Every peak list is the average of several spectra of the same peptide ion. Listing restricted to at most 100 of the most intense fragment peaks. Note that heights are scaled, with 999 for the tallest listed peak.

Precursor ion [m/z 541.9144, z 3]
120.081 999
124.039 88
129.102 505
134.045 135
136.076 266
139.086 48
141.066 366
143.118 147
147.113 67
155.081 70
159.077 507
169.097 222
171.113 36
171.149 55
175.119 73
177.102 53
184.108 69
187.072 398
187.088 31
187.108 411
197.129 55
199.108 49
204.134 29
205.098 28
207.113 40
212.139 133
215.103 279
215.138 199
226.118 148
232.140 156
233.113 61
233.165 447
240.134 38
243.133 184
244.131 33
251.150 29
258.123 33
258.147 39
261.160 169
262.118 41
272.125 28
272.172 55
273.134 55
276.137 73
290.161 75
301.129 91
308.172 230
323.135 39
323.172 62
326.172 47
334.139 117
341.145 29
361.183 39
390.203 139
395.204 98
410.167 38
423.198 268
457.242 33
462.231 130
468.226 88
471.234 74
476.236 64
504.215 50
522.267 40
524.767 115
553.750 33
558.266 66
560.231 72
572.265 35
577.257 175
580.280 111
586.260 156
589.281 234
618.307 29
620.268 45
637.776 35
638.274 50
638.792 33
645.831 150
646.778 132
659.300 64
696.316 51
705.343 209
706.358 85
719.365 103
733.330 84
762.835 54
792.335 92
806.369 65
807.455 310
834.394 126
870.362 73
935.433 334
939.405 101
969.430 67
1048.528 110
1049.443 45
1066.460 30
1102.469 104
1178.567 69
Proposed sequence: VDGLHYFSDNKDVD
Conf.: confident, 99%
PTMs: none
Organism: Escherichia coli
Residues the ladder does not order: S8-N10, K11-D12
Peak assignments: 120.081 = imm(F), 134.045 = y1, 136.076 = imm(Y), 187.108 = a2, 215.103 = b2, 233.113 = y2, 244.131 = a3, 272.125 = b3, 308.172 = int(GLH), 423.198 = int(DGLH), 457.242 = int(NKDV), 471.234 = int(GLHY), 476.236 = y4, 522.267 = b5, 572.265 = y5-H2O, 620.268 = y10(2+), 696.316 = b12(2+), 762.835 = y13(2+), 792.335 = y7, 939.405 = y8, 1102.469 = y9

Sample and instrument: The analysed material came from Escherichia coli. For these spectra the fragmentation method was HCD.